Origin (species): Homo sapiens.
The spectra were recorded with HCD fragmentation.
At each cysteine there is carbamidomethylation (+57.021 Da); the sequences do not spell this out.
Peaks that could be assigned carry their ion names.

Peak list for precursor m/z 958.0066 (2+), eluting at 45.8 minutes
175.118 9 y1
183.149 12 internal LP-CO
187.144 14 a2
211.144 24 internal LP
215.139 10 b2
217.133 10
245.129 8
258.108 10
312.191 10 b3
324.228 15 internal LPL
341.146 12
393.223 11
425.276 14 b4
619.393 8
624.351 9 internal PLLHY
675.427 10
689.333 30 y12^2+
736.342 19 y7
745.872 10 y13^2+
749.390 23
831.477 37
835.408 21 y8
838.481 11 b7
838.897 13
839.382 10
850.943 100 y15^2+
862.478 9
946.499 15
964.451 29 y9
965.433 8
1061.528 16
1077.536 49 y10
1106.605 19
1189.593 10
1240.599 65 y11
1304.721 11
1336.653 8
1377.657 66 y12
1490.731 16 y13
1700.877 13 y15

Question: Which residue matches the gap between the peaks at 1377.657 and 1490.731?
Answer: The gap is 113.074, which matches leucine or isoleucine (L/I), residue mass 113.084.

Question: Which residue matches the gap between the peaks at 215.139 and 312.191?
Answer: The difference is 97.052, which corresponds to proline (P), residue mass 97.053.

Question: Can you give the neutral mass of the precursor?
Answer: Multiplying (m/z − 1.00728) by 2 gives a neutral mass of 1913.999 Da.

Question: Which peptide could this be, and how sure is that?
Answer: TLPLLHYLEVSGCGSLR
Confidence: 0.99
Close rivals: none close